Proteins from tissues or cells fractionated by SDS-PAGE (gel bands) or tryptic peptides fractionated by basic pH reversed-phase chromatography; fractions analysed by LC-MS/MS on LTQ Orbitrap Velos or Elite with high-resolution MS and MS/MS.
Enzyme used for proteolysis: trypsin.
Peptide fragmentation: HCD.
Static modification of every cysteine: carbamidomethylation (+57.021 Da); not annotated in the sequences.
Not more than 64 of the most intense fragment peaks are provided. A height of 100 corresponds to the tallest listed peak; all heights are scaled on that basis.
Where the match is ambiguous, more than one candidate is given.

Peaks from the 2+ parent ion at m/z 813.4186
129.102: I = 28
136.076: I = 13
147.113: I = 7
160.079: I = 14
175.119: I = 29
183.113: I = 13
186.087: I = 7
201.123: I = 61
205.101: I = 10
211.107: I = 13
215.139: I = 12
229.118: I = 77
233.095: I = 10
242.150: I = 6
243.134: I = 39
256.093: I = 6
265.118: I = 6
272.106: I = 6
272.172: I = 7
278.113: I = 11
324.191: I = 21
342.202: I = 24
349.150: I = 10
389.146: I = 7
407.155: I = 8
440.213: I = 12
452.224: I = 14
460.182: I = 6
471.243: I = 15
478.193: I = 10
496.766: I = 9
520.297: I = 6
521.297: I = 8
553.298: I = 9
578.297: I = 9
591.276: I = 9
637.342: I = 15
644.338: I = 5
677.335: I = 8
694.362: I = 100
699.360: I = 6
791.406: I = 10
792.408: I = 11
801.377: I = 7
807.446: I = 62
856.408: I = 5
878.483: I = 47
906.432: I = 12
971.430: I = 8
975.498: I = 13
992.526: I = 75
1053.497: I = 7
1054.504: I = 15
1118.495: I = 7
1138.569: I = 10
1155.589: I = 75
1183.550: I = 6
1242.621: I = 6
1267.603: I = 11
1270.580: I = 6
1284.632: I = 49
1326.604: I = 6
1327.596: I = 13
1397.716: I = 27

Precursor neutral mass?
1624.823 Da, obtained as 2 × (m/z − 1.00728).

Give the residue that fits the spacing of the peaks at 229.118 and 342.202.
The difference is 113.084, which corresponds to leucine or isoleucine (L/I), residue mass 113.084.

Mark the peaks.
136.076 imm(Y)
175.119 y1
186.087 int(NA)
201.123 a2
211.107 b2-H2O
215.139 int(LE-CO)
229.118 b2
242.150 int(AIG)
243.134 int(LE)
278.113 int(YN)
324.191 b3-H2O
342.202 b3
349.150 int(YNA)
389.146 int(EYN-H2O)
407.155 int(EYN)
452.224 y3
471.243 b4
478.193 int(EYNA)
496.766 y9(2+)
578.297 y10(2+)
637.342 y5
677.335 y6-NH3
694.362 y6
699.360 y12(2+)
801.377 b7-H2O
807.446 y7
878.483 y8
975.498 y9-NH3
992.526 y9
1138.569 y10-NH3
1155.589 y10
1267.603 y11-NH3
1284.632 y11
1397.716 y12

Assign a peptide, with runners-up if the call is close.
EVLEYNAIGGKYNR [confident, 99%]

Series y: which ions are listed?
y1, y3, y5, y6, y7, y8, y9, y10, y11 and y12.

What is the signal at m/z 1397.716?
Ion y12 is the peak at m/z 1397.716: the last 12 residues (LEYNAIGGKYNR), charge 1+.

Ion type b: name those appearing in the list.
b2, b3 and b4.